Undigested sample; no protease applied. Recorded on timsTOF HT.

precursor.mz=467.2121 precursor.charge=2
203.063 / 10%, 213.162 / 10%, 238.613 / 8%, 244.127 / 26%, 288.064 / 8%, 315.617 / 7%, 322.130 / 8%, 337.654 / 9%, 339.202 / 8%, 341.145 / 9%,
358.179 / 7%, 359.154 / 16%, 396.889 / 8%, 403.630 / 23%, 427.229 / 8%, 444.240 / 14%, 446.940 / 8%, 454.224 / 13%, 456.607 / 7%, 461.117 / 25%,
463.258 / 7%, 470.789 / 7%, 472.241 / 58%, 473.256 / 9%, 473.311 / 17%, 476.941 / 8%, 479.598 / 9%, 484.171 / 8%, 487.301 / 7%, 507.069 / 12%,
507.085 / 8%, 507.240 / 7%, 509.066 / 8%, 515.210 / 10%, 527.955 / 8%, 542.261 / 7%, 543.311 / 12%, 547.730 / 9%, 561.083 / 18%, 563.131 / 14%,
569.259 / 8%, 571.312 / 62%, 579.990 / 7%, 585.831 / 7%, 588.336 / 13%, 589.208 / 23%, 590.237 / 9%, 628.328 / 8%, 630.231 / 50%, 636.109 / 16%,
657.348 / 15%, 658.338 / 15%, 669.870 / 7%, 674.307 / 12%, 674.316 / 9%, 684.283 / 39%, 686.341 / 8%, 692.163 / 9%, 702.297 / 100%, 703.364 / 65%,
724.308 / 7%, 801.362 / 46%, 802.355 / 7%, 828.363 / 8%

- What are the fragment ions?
  y5 473.311; y6 +D 588.336; y7 +D 703.364; b4 461.117; b5 +K 589.208; b6 +I 702.297; b7 +V 801.362; y6-NH3 571.312; y7-NH3 686.341; b6-H2O 684.283; internal DDKI 472.241

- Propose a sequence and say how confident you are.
  DDDDKIVGG
Conf.: near certain, 99%

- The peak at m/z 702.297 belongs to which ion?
  m/z 702.297 is identified as b6, representing the first 6 residues (DDDDKI), charge 1+.

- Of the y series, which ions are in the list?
  y5, y6 and y7.

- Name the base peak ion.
  Assignment for m/z 702.297: b6, i.e. the first 6 residues (DDDDKI), charge 1+.

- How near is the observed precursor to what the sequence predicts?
  Theoretical m/z = 467.2116, thus error = +1.0 ppm.